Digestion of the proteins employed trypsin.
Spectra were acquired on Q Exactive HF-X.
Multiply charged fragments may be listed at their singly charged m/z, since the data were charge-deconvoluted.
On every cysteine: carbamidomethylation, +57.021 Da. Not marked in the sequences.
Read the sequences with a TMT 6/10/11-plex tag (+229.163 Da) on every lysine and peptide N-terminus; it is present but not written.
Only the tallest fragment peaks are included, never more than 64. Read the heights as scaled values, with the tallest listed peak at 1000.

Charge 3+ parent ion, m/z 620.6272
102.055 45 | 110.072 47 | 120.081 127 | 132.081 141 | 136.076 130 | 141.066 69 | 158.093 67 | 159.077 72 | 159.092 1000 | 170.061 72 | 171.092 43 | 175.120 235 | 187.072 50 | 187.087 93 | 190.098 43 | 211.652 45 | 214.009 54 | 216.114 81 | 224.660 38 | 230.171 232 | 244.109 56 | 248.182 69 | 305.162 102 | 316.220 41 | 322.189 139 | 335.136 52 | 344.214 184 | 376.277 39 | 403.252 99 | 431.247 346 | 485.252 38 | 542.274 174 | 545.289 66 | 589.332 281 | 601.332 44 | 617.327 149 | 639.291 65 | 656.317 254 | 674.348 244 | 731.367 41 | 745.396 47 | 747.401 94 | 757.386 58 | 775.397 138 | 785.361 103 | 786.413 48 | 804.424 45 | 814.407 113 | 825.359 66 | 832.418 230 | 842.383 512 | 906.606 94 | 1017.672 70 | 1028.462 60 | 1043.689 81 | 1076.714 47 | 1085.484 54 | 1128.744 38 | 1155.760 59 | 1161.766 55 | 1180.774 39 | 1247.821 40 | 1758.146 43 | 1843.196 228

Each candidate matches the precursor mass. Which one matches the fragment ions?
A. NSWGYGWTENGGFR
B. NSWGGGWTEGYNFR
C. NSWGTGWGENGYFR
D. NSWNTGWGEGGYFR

Choice C, NSWGTGWGENGYFR. Count the b and y ions that match: 6 for A, 9 for B, 15 for C and 11 for D.

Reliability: 0.99
Peak assignments:
y1: 175.120
y2: 322.189
y3: 485.252
y4: 542.274
y5: 656.317
y6: 785.361
y7: 842.383
y8: 1028.462
y9: 1085.484
b1: 344.214
b2: 431.247
b3: 617.327
b4: 674.348
b5: 775.397
b6: 832.418
y1-NH3: 158.093
y2-NH3: 305.162
y5-NH3: 639.291
y7-NH3: 825.359
b5-H2O: 757.386
b6-H2O: 814.407
a1: 316.220
a2: 403.252
a3: 589.332
a5: 747.401
a6: 804.424
internal GT-H2O: 141.066
internal GT: 159.077
internal GE: 187.072
internal WG-CO: 216.114
internal WG: 244.109
internal NGY: 335.136
Imm-E: 102.055
Imm-F: 120.081
Imm-Y: 136.076
Imm-W: 159.092
whole tag: 230.171